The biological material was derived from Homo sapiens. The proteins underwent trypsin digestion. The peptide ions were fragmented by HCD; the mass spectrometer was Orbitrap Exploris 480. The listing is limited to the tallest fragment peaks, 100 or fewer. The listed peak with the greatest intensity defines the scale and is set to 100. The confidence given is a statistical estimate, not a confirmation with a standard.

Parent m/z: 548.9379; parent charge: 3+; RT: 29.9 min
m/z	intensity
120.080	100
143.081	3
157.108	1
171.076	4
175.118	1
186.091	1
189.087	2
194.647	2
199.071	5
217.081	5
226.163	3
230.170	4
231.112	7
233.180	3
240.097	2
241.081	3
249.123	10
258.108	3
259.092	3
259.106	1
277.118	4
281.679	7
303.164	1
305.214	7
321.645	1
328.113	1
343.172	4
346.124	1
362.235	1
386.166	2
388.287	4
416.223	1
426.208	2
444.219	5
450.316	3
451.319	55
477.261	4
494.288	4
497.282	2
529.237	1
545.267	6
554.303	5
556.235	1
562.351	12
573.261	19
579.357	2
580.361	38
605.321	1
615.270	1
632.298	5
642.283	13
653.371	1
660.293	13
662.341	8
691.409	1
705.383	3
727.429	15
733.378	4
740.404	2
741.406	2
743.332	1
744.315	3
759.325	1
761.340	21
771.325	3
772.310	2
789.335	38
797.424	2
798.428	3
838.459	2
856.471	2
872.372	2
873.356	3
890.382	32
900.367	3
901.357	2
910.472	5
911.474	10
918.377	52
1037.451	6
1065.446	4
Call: RGETESEEFEK(+304.21) (prob. 0.99)
Chemical formula: C63[13C]7H110N16[15N]2O27
Mass error: -2.7 ppm
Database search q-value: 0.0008
Protein: Caldesmon (CALD1, Q05682)
Residues: 543-553
Precursor neutral mass: 1643.792 Da
Residues the ladder does not order: R1-E3
Fragment assignments: imm(F) (120.080), int ES-CO (189.087), int ES-H2O (199.071), int ES (217.081), y1++ (226.163), int EE-H2O (241.081), int EF-CO (249.123), int EE (259.092), int EF-H2O (259.106), int EF (277.118), y2-H2O++ (281.679), whole tag (305.214), b6-H2O++ (321.645), int ESE-H2O (328.113), b3 (343.172), int ESE (346.124), b7-H2O++ (386.166), a4 (416.223), b4-H2O (426.208), b4 (444.219), y1 (451.319), a5 (545.267), b5-NH3 (556.235), y2-H2O (562.351), b5 (573.261), y2 (580.361), a6 (632.298), b6-H2O (642.283), b6 (660.293), y3 (727.429), a7 (761.340), b7-H2O (771.325), b7-NH3 (772.310), b7 (789.335), y4-H2O (838.459), y4 (856.471), a8 (890.382), b8-H2O (900.367), b8-NH3 (901.357), b8 (918.377), a9 (1037.451), b9 (1065.446)